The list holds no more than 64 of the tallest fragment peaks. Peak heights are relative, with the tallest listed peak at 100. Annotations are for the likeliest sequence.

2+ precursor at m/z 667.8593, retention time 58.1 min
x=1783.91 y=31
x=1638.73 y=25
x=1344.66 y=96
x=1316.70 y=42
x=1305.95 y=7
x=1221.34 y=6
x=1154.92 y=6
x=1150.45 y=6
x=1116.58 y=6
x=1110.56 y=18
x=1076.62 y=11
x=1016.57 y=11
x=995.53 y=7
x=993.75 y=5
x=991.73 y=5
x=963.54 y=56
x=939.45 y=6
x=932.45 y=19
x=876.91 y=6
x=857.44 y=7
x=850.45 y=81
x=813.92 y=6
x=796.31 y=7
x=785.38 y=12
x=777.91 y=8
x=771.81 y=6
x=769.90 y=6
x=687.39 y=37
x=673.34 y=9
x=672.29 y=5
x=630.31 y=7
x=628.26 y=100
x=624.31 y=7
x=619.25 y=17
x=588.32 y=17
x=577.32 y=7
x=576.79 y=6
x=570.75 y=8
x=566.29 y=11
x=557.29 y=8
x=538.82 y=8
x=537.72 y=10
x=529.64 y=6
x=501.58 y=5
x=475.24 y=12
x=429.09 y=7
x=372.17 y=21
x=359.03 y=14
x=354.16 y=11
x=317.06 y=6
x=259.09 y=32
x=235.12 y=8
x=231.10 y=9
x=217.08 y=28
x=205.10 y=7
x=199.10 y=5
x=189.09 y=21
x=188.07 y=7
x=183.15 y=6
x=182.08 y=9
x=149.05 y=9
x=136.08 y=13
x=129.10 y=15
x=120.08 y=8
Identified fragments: imm. Y (136.08), y1 (182.08), a2 (231.10), b2 (259.09), b3-18 (354.16), b3 (372.17), y3 (475.24), y8^2 (538.82), b9^2 (577.32), y4 (588.32), b5-18 (630.31), y5 (687.39), y6 (850.45), y7 (963.54), b8 (1016.57), y8 (1076.62)
Possible peptides:
  EEILYVLRHY (very high)
Modified residues: none
Theoretical neutral mass: 1333.7030 Da
Share of listed intensity explained: 34%
Bond coverage: 8 of 9
Order not shown by the fragments: none

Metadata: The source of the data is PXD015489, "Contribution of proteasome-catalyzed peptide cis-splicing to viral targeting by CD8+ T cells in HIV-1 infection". Organism: Homo sapiens. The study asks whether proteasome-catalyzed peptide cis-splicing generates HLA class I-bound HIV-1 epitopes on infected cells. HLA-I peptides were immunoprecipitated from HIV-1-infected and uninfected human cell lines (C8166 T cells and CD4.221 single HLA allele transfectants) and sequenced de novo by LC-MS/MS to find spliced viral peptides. Experimental condition: strain: C8166; material: T cell line cells; treatment: HIV-1 IIIB infection; extract: HLA class I-bound peptides (W6/32 immunoprecipitation). The peptides under study were measured in the absence of a protease digestion step. MS instrument: Orbitrap Fusion Lumos.